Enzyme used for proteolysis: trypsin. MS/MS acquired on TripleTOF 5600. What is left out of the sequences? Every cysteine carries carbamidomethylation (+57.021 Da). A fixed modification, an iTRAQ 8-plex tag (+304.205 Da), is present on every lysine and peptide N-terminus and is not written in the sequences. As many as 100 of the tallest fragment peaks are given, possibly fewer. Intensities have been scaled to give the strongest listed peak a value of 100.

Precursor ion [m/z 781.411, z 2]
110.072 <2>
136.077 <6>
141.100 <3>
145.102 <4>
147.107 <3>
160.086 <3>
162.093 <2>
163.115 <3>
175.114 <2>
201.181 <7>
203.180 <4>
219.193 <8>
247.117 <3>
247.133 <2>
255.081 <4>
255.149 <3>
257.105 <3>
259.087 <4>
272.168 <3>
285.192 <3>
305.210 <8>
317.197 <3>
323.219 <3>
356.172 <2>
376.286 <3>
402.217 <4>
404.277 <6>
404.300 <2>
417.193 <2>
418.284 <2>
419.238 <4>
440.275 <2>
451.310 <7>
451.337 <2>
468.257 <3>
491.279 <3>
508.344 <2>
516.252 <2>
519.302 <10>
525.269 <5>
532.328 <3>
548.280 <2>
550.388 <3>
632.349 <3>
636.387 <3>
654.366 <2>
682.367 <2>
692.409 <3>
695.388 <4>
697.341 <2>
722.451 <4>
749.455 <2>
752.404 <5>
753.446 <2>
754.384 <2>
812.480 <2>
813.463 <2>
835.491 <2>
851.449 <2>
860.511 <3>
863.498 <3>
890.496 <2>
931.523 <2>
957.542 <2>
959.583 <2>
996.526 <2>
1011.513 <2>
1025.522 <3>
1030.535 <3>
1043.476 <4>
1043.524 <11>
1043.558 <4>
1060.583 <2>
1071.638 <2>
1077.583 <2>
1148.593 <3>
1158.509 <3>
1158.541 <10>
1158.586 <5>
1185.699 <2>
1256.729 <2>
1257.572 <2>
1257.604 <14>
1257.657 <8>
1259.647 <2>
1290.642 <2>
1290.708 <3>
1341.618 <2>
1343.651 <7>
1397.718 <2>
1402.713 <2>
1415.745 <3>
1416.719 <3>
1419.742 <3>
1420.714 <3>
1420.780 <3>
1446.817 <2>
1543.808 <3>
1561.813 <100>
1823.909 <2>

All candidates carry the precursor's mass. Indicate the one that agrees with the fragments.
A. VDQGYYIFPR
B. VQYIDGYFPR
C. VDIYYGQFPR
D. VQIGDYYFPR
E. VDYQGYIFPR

Option E.

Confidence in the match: 99%
Explained peaks: immonium Y 136.077; y2-NH3 255.149; y2 272.168; cleaved tag 305.210; a1 376.286; y3-NH3 402.217; b1 404.277; y3 419.238; b2 519.302; y4 532.328; a3 654.366; b3 682.367; y5 695.388; y6 752.404; b6 1030.535; y8 1043.524; y9 1158.541; b8 1290.642; prec 1561.813